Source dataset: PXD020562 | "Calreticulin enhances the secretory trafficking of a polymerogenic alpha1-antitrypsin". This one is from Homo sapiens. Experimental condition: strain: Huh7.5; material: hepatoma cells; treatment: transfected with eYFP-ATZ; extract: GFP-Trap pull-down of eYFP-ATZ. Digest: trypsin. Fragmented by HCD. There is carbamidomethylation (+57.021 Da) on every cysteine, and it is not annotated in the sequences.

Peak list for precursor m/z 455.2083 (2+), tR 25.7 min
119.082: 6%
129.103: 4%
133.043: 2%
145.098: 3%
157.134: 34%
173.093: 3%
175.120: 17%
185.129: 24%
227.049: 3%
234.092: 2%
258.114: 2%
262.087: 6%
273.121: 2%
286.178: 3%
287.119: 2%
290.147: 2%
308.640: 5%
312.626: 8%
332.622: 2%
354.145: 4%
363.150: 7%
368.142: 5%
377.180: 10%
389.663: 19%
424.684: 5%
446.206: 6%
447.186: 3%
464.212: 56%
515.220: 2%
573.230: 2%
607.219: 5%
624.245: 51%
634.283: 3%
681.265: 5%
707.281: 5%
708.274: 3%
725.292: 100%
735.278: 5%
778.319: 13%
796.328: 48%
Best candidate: LATCSSDR
Assignment confidence: near certain
Mods: only the fixed ones
Calculated mass: 908.4022 Da
Error: -0.1 ppm
Cleavages seen: 7 of 7
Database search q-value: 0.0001
From protein: Protein SEC13 homolog (SEC13, P55735)
Location: 28-35
Precursor neutral mass: 908.402 Da
Peak labels: imm C(cam) = 133.043; int AT-CO = 145.098; a2+ = 157.134; int AT = 173.093; y1+ = 175.120; b2+ = 185.129; int TC-CO = 234.092; int TC = 262.087; y2-NH3+ = 273.121; b3+ = 286.178; y2+ = 290.147; y5++ = 312.626; y6-H2O++ = 354.145; y6++ = 363.150; y3+ = 377.180; y7-H2O++ = 389.663; b4+ = 446.206; y4-NH3+ = 447.186; y4+ = 464.212; y5-NH3+ = 607.219; y5+ = 624.245; y6-H2O+ = 707.281; y6+ = 725.292; y7-H2O+ = 778.319; y7+ = 796.328